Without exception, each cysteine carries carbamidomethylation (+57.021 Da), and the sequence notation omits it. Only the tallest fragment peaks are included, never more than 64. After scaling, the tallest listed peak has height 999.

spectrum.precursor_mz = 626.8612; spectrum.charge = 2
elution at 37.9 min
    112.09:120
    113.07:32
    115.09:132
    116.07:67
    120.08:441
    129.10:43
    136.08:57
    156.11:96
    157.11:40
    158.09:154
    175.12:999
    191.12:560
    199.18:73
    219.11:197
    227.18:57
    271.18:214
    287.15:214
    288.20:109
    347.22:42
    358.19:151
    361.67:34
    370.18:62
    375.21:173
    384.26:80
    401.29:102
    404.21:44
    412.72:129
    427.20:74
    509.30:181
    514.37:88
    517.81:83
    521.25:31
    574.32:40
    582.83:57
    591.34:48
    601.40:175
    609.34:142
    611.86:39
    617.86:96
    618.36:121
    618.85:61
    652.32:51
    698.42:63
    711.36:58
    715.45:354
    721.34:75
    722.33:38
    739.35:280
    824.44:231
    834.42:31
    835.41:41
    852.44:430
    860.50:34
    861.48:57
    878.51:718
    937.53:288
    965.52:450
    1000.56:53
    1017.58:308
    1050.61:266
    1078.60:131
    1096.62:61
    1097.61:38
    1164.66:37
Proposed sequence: AFRYNSLLLR [secure]
Modified residues: none
Molecular formula: C58H93N17O14
Calculated monoisotopic mass: 1251.7088 Da
Precursor error: -0.8 ppm
Bond coverage: 9 of 9
Peak labels:
    112.09:120 imm R-NH3
    113.07:32 ?
    115.09:132 ?
    116.07:67 ?
    120.08:441 imm F
    129.10:43 ?
    136.08:57 imm Y
    156.11:96 ?
    157.11:40 y1-H2O
    158.09:154 y1-NH3
    175.12:999 y1
    191.12:560 a2
    199.18:73 int(LL-CO)
    219.11:197 b2
    227.18:57 int(LL)
    271.18:214 y2-NH3
    287.15:214 ?
    288.20:109 y2
    347.22:42 a3
    358.19:151 b3-NH3
    361.67:34 b6-NH3²⁺
    370.18:62 b6²⁺
    375.21:173 b3
    384.26:80 y3-NH3
    401.29:102 y3
    404.21:44 ?
    412.72:129 ?
    427.20:74 ?
    509.30:181 y8-NH3²⁺
    514.37:88 y4
    517.81:83 y8²⁺
    521.25:31 b4-NH3
    574.32:40 ?
    582.83:57 y9-NH3²⁺
    591.34:48 y9²⁺
    601.40:175 y5
    609.34:142 ?
    611.86:39 ?
    617.86:96 precursor-H2O²⁺
    618.36:121 precursor-H2O²⁺ iso1
    618.85:61 ?
    652.32:51 b5
    698.42:63 y6-NH3
    711.36:58 a6
    715.45:354 y6
    721.34:75 b6-H2O
    722.33:38 b6-NH3
    739.35:280 b6
    824.44:231 a7
    834.42:31 b7-H2O
    835.41:41 b7-NH3
    852.44:430 b7
    860.50:34 y7-H2O
    861.48:57 y7-NH3
    878.51:718 y7
    937.53:288 a8
    965.52:450 b8
    1000.56:53 ?
    1017.58:308 y8-NH3
    1050.61:266 a9
    1078.60:131 b9
    1096.62:61 ?
    1097.61:38 ?
    1164.66:37 y9-NH3

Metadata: Sample details: run type: standard. Ions fragmented via HCD. The peptides are synthetic standards.